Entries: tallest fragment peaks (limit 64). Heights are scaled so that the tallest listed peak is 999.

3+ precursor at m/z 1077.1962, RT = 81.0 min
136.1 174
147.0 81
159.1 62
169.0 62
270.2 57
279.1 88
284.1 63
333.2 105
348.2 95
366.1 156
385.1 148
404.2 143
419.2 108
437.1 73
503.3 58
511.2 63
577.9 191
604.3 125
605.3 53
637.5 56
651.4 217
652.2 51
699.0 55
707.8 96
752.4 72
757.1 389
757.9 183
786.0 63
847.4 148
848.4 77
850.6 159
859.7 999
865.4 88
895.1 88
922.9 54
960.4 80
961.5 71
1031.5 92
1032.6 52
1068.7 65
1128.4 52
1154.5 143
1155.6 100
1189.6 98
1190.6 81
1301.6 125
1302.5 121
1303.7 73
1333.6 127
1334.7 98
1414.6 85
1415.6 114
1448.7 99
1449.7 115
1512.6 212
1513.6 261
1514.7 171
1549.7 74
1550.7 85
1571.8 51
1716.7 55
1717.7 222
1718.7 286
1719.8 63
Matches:
1. AARPDIQISSDFIVGFPGETTEDFEKTMK 90%
PTMs: none | Matched intensity: 55% | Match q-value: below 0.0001 | Precursor neutral mass: 3228.567 Da | Residues the ladder does not order: A1-D5, I6-Q7, S9-D11, G18-T20, T21-M28
Peak labels:
147.0,y1
1128.4,y9
1415.6,y12
1512.6,y13
1716.7,y15
511.2,b5
752.4,b7
865.4,b8
1154.5,b11
577.9,b11 2+
1301.6,b12
651.4,b12 2+
1414.6,b13
707.8,b13 2+
1513.6,b14
786.0,b15 2+
1717.7,b16
859.7,b16 2+
847.4,b8-H2O
757.1,y13 2+ or b14 2+
1155.6,b11 isotope
1302.5,b12 isotope
1514.7,b14 isotope
1718.7,b16 isotope

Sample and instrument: The enzyme used for digestion was trypsin. Peptides were fragmented with HCD and the spectra were recorded on Orbitrap Fusion. MS2 resolution: low (0.5 m/z tolerance).